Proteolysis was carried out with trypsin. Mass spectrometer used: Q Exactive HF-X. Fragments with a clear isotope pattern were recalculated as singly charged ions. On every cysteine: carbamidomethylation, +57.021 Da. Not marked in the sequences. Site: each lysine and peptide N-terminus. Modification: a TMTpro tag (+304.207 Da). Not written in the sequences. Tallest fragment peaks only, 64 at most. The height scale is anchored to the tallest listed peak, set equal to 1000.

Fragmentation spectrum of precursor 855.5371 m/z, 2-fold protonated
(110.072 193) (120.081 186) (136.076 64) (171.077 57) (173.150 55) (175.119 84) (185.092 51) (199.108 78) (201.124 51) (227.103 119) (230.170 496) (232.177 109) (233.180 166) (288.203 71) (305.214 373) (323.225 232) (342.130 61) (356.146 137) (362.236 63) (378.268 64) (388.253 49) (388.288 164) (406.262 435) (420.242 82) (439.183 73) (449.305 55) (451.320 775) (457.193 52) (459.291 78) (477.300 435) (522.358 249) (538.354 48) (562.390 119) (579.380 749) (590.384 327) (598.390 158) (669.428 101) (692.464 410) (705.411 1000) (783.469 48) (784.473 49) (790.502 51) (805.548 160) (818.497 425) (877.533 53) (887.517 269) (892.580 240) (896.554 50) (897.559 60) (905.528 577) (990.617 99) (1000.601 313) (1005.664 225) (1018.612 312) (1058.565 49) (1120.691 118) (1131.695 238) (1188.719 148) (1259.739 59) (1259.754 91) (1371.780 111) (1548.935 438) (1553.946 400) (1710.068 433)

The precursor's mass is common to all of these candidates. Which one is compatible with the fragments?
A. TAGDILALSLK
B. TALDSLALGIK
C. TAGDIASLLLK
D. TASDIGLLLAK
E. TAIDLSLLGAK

The answer is TAIDLSLLGAK, option E. Matched b and y fragment ions: 4 for A, 10 for B, 4 for C, 6 for D and 18 for E.

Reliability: secure
Peak identities: 451.320 y1 | 522.358 y2 | 579.380 y3 | 692.464 y4 | 805.548 y5 | 892.580 y6 | 1005.664 y7 | 1120.691 y8 | 406.262 b1 | 477.300 b2 | 590.384 b3 | 705.411 b4 | 818.497 b5 | 905.528 b6 | 1018.612 b7 | 1131.695 b8 | 1188.719 b9 | 1259.754 b10 | 459.291 b2-18 | 887.517 b6-18 | 1000.601 b7-18 | 378.268 a1 | 449.305 a2 | 562.390 a3 | 790.502 a5 | 877.533 a6 | 990.617 a7 | 1710.068 prec | 201.124 LS internal | 305.214 whole tag